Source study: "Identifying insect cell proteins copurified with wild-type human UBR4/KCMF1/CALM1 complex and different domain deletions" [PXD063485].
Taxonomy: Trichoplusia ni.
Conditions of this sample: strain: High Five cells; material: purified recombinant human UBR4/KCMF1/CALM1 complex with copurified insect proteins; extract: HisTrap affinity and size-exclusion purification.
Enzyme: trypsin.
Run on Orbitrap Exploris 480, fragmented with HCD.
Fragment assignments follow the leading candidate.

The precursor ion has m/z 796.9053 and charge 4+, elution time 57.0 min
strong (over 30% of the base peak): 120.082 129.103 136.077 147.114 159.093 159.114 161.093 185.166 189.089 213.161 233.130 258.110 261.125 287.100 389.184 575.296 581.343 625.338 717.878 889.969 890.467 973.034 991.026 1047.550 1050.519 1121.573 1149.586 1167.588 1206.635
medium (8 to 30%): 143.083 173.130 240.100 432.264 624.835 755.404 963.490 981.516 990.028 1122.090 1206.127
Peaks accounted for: 1149.586: y21^2 | 890.467: y16^2 isotope | 889.969: y16^2 | 120.082: imm. F | 159.093: imm. W | 575.296: y10-H2O^2 | 1206.635: y22^2 isotope | 1167.588: y10 | 161.093: a2 | 258.110: b3-H2O | 287.100: internal GND | 147.114: y1 | 189.089: b2 | 129.103: y1-H2O | 1047.550: y19^2 | 1206.127: y22^2 | 432.264: y3 | 990.028: y18^2 | 981.516: y18-NH3^2
Suggested sequence: TSSVGNDILGFDSIGNVVNKPDHGTLDWVK
Confidence: 0.90
Elemental formula: C140H218N38O47
Intensity explained: 53%
Backbone bonds with an ion: 9 of 29
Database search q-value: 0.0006
Protein: GTP-binding protein 1 (LOC113504522, A0A7E5WPH0)
Residues: 175-204
Measured neutral mass: 3183.592 Da
Order taken from the database: T1-S2, S3-I8, G10-F11, S13-I14, G15-K20, P21-D27, W28-V29